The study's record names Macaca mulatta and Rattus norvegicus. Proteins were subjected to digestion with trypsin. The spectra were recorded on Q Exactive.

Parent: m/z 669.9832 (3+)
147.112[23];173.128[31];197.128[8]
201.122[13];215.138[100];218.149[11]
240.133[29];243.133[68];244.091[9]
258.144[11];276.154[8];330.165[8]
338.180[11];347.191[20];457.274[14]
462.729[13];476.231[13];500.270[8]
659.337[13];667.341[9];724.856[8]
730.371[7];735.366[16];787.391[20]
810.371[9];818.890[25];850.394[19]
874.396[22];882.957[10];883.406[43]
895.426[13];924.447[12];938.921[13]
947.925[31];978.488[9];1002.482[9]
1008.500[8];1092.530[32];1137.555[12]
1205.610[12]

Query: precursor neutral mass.
It is 2006.928 Da, since (m/z − 1.00728) × 3 gives that value.

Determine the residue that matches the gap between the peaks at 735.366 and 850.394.
The gap comes to 115.028. The residue that fits is aspartate (D), residue mass 115.027.

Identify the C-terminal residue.
That is lysine (K).

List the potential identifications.
#1 IEEGMDQINKDMKEAEK, 0.99

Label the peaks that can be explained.
147.112 is y1, 276.154 is y2, 347.191 is y3, 476.231 is y4, 735.366 is y6, 850.394 is y7, 978.488 is y8, 1092.530 is y9, 1205.610 is y10, 667.341 is y11^2, 724.856 is y12^2, 818.890 is y14^2, 883.406 is y15^2, 947.925 is y16^2, 243.133 is b2, 258.144 is y2-H2O, 330.165 is y3-NH3, 810.371 is y14-NH3^2, 874.396 is y15-H2O^2, 938.921 is y16-H2O^2, 215.138 is a2, 244.091 is internal DQ